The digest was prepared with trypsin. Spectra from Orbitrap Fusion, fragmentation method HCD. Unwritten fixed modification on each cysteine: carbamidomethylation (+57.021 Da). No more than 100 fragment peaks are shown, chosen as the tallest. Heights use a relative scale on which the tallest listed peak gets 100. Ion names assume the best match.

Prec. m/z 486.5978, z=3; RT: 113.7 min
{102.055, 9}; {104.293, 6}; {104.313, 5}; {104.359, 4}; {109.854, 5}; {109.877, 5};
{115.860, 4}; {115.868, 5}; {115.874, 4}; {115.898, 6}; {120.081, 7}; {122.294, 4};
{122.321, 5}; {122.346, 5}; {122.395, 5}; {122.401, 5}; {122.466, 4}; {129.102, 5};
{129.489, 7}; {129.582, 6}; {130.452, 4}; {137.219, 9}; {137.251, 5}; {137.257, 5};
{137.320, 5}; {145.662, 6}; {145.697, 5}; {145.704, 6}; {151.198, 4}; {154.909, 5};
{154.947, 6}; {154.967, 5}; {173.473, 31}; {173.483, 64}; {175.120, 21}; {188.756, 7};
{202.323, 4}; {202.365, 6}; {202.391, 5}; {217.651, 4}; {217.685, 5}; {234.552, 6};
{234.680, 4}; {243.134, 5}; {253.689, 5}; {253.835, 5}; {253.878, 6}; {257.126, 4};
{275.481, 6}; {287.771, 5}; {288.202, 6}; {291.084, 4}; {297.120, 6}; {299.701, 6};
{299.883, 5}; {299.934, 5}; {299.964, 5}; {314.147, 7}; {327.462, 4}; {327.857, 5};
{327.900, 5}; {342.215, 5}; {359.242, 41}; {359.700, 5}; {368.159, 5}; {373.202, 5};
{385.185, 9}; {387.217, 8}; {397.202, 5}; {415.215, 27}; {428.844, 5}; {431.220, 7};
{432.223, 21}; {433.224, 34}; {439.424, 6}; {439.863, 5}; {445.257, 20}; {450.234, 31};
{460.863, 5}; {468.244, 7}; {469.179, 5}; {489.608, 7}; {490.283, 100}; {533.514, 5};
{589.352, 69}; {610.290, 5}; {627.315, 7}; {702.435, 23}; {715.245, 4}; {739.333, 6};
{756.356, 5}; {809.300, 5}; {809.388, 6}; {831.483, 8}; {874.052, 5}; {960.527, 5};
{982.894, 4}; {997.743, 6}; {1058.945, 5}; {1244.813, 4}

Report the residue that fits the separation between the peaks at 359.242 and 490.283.
Here the gap is 131.041, a match for methionine (M) with its residue mass of 131.040.

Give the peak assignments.
102.055 E immonium
175.120 y1
257.126 NAA internal
288.202 y2
297.120 b4-NH3
314.147 b4
342.215 y3-NH3
359.242 y3
368.159 b5-NH3
385.185 b5
490.283 y4
589.352 y5
610.290 b7-NH3
627.315 b7
702.435 y6
739.333 b8-NH3
756.356 b8
831.483 y7
960.527 y8

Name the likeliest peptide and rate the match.
AGNAALEELVMALR
Reliability: secure, 99%
Other candidates: n/a

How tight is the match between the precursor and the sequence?
Theoretical m/z = 486.5975, thus error = +0.5 ppm.

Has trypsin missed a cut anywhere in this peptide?
Count: 0.